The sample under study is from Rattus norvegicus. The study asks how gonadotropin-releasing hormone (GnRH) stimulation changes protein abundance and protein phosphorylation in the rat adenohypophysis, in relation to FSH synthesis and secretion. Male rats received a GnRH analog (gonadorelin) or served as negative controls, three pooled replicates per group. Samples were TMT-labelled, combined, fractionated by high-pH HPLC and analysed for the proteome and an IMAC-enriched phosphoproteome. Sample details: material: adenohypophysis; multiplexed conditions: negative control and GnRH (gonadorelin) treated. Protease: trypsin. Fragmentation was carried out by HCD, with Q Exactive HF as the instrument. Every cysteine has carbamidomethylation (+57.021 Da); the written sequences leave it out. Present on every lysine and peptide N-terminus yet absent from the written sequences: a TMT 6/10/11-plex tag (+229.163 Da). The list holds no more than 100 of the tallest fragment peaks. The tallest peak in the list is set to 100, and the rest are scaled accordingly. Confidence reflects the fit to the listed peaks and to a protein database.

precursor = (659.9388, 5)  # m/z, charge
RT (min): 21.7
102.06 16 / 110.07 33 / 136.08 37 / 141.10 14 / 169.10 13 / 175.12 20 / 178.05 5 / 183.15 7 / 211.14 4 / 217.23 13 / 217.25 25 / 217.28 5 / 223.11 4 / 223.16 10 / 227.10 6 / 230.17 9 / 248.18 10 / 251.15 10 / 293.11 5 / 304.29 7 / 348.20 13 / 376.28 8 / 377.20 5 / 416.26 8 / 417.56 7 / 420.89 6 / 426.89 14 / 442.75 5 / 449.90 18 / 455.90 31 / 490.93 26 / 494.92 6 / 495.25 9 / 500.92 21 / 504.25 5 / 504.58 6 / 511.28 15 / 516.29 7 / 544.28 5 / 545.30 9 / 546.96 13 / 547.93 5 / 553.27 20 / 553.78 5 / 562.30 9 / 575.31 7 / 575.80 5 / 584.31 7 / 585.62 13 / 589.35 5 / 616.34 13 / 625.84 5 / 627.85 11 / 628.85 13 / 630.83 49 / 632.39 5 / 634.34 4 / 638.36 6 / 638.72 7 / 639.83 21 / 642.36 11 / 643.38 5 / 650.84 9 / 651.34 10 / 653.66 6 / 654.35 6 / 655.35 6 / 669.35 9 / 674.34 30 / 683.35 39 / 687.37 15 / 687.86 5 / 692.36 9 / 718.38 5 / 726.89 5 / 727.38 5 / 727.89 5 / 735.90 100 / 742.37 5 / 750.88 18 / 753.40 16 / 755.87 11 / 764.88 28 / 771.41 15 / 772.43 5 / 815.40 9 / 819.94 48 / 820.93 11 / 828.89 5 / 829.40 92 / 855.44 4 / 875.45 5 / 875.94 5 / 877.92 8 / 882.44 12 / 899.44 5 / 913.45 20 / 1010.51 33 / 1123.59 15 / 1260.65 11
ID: TYRPHHQESYEPAPLHIQEHAEQLR
Estimated confidence: very strong, 99%
Formula: C143[13C]4H220N43[15N]O43
Calculated mass: 3294.6485 Da
Precursor mass error: +2.7 ppm
Share of listed intensity explained: 72%
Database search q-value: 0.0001
Precursor neutral mass: 3294.658 Da
Fragment matches: y12++ = 735.90; b11++ = 829.40; y10++ = 630.83; y14++ = 819.94; b9++ = 683.35; Y immonium = 136.08; y8 = 1010.51; H immonium = 110.07; b9+++ = 455.90; b9-H2O++ = 674.34; b10++ = 764.88; y12+++ = 490.93; b8++ = 639.83; b11+++ = 553.27; y1 = 175.12; b13++ = 913.45; y6 = 753.40; E immonium = 102.06; y9 = 1123.59; b6++ = 511.28; y11++ = 687.37; y13++ = 771.41; b8+++ = 426.89; int PA-CO = 141.10; y14+++ = 546.96; int PLH = 348.20; int PA = 169.10; y5 = 616.34; b12+++ = 585.62; y7 = 882.44; b10-H2O++ = 755.87; y10 = 1260.65; int LH-CO = 223.16; int LH = 251.15; y9++ = 562.30; cleaved tag = 230.17; y4 = 545.30; y3 = 416.26; b7++ = 575.31; int PAPLH = 516.29; int PL-CO = 183.15; int EP = 227.10; y10+++ = 420.89; y12-H2O++ = 726.89; b5++ = 442.75; y6++ = 377.20; y15-H2O++ = 875.45; int YE = 293.11; y12-NH3++ M+1 = 727.89; y12-NH3++ = 727.38; y9-NH3++ = 553.78; int PL = 211.14